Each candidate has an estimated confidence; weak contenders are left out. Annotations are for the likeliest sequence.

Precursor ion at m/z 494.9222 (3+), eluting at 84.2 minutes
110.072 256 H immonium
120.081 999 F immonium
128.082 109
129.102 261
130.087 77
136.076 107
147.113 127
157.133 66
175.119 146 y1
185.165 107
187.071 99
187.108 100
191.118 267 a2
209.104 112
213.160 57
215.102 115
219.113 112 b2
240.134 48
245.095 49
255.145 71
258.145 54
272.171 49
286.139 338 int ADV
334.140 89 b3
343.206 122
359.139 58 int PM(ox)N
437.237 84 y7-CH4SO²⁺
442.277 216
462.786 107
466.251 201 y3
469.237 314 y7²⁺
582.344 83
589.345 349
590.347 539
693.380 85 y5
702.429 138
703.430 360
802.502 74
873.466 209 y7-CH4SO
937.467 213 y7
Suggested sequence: FADVIPM(ox)NLPH(cam)R - likely, 65%; FADVIP(ox)MNLPH(cam)R - unlikely, 10%
Too few site-determining ions to place the modification firmly.
Neutral mass: 1481.745 Da

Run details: Sample: Mus musculus. The protease here was trypsin.